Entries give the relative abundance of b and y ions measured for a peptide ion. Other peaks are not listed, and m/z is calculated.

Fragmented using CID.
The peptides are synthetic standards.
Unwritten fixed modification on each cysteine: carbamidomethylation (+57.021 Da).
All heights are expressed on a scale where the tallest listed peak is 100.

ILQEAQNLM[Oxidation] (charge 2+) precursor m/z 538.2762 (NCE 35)
166.053 19 y(1)+
227.175 5 b(2)+
279.137 20 y(2)+
355.234 20 b(3)+
393.180 100 y(3)+
484.277 23 b(4)+
521.239 70 y(4)+
555.314 38 b(5)+
592.276 22 y(5)+
683.372 91 b(6)+
721.319 24 y(6)+
797.415 28 b(7)+
849.377 4 y(7)+
910.499 43 b(8)+
962.461 1 y(8)+

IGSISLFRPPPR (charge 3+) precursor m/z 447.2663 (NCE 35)
171.113 6 b(2)+
175.119 1 y(1)+
185.116 1 y(3)++
233.642 1 y(4)++
258.145 2 b(3)+
272.172 1 y(2)+
311.693 1 y(5)++
369.224 1 y(3)+
371.229 1 b(4)+
437.761 5 b(8)++
441.769 8 y(7)++
458.261 1 b(5)+
466.277 5 y(4)+
485.285 22 y(8)++
486.287 12 b(9)++
534.814 1 b(10)++
541.827 7 y(9)++
571.345 1 b(6)+
585.343 72 y(10)++
613.854 100 y(11)++
718.413 1 b(7)+
874.515 1 b(8)+
882.531 1 y(7)+

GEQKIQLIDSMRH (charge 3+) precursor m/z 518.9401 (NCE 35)
156.077 5 y(1)+
187.071 5 b(2)+
222.113 1 y(3)++
222.116 1 b(4)++
265.629 8 y(4)++
278.658 1 b(5)++
312.178 4 y(2)+
315.130 3 b(3)+
323.142 8 y(5)++
342.687 4 b(6)++
379.684 15 y(6)++
399.229 14 b(7)++
436.226 5 y(7)++
443.218 12 y(3)+
443.225 12 b(4)+
455.771 8 b(8)++
500.256 7 y(8)++
513.285 2 b(9)++
530.250 19 y(4)+
556.309 13 b(5)+
556.798 13 y(9)++
556.801 13 b(10)++
620.845 11 y(10)++
622.321 2 b(11)++
645.277 100 y(5)+
684.367 39 b(6)+
684.874 39 y(11)++
700.372 45 b(12)++
749.396 1 y(12)++
758.361 19 y(6)+
797.452 40 b(7)+
871.445 7 y(7)+
910.536 3 b(8)+
999.504 1 y(8)+
1025.563 3 b(9)+
1112.588 1 y(9)+
1112.595 1 b(10)+
1243.635 1 b(11)+

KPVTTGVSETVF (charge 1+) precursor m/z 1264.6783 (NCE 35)
426.271 1 b(4)+
495.245 1 y(4)+
527.319 3 b(5)+
582.277 1 y(5)+
584.340 1 b(6)+
681.345 1 y(6)+
683.409 12 b(7)+
770.441 5 b(8)+
839.415 1 y(8)+
899.483 19 b(9)+
940.462 4 y(9)+
1000.531 22 b(10)+
1039.531 1 y(10)+
1099.599 100 b(11)+
1136.583 2 y(11)+